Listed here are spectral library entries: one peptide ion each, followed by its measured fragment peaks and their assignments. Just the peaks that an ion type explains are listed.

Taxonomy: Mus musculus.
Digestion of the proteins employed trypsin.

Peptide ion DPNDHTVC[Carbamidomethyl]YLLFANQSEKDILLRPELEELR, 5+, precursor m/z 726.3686
110.072 (0.04) immonium H
120.081 (0.25) immonium F
133.043 (0.09) immonium C(cam)
136.076 (0.45) immonium Y
175.119 (0.06) y1
185.092 (0.05) a2
199.180 (0.07) int. LL-CO
227.175 (0.05) int. LL
233.165 (0.13) int. LF-CO
249.159 (0.06) int. YL-CO
261.159 (0.08) int. LF
277.156 (0.04) int. YL
288.203 (0.20) y2
296.105 (0.05) int. C[Carbamidomethyl]Y-CO
324.100 (0.04) int. C[Carbamidomethyl]Y
470.184 (0.16) b8++
551.716 (0.21) b9++
608.257 (0.14) b10++
634.372 (0.07) y10++
664.302 (0.04) int. PNDHTV
690.912 (0.20) y11++
694.711 (0.21) y17+++
718.390 (0.50) y18+++
748.427 (0.11) y12++
767.412 (1.00) y19+++
779.330 (0.10) b7
805.107 (0.79) y20+++
812.473 (0.09) y13++
842.803 (0.18) y21+++
876.992 (0.09) y14++
885.468 (0.06) y7
920.516 (0.26) y15++
939.359 (0.21) b8
950.499 (0.04) y23+++
976.022 (0.04) y16-NH3++
984.544 (0.09) y16++
1041.563 (0.16) y8
1077.080 (0.19) y18++
1102.424 (0.30) b9
1150.622 (0.07) y19++
1215.511 (0.14) b10
Chance of being right: 99%

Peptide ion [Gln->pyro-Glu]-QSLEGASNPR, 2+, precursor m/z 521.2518
101.071 (0.08) immonium Q
102.055 (0.19) immonium E
158.093 (0.06) y1-NH3
175.120 (0.20) y1
255.146 (0.16) y2-NH3
272.172 (0.37) y2
284.160 (0.06) a3
294.144 (0.10) b3-H2O
300.155 (0.08) int. LEG
312.154 (0.09) b3
386.214 (0.12) y3
473.246 (0.39) y4
480.208 (0.14) b5-H2O
498.217 (0.07) b5
544.284 (0.19) y5
584.284 (0.06) y6-NH3
601.299 (1.00) y6
712.334 (0.17) y7-H2O
730.358 (0.28) y7
Chance of being right: 99%